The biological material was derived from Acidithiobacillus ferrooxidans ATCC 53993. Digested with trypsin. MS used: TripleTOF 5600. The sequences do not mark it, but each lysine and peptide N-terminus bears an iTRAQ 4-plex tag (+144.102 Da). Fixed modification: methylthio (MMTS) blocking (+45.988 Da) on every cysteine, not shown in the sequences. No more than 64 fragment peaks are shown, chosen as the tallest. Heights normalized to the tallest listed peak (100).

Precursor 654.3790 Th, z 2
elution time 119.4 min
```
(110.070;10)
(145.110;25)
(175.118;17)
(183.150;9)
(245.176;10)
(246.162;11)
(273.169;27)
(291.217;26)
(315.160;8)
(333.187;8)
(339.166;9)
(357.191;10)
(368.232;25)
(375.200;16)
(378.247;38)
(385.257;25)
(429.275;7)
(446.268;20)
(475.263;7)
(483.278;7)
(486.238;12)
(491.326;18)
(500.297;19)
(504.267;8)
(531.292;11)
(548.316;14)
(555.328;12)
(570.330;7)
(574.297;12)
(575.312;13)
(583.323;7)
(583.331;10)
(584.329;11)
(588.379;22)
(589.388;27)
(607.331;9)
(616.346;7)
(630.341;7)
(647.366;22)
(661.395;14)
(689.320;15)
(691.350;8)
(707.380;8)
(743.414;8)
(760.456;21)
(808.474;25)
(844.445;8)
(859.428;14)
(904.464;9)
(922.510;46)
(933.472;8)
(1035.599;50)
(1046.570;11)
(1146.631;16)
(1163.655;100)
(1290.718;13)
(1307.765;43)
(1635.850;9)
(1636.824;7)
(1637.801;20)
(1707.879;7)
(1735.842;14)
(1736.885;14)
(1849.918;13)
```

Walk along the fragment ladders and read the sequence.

From precursor m/z 654.3790 and charge 2+, the neutral mass comes to 1306.743 Da.

The y series is read from the C-terminus and starts from water plus a proton (19.018):
y1 175.118: +156.100 = R
y3 385.257: +210.139 = a gap that fits L/I + P (order open)
y4 548.316: +163.059 = Y
y5 661.395: +113.079 = L/I
y6 808.474: +147.079 = F
y7 922.510: +114.036 = N
y8 1035.599: +113.089 = L/I
Remaining mass between the last y ion and MH+: 272.15 = Q with the terminal +144.10

The b-ion series, read from the N-terminus, with a start of 1.007 (one proton):
b1 273.169: +272.162 = Q with the terminal +144.10
b3 500.297: +227.128 = a gap that fits A + R, or L/I + N, or Q + V (order open)
b4 647.366: +147.069 = F
b5 760.456: +113.090 = L/I

Partial sequence: QLNFLY[210.139]R. L stands for leucine or isoleucine, which have the same mass.

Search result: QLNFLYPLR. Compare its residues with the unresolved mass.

PL weighs 210.137, for the gap of 210.139.
Whole peptide: calculated 1306.752 Da, measured 1306.743.

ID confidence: 0.99
Fragment ions:
y8: 1035.599
y7: 922.510
prec: 1307.765
b1: 273.169
y3-NH3: 368.232
y3: 385.257
y6: 808.474
cleaved tag: 145.110
b4: 647.366
b5: 760.456
b3: 500.297
y1: 175.118
y5: 661.395
y4: 548.316
y4-NH3: 531.292
a1: 245.176
b5-NH3: 743.414
b4-NH3: 630.341
b3-NH3: 483.278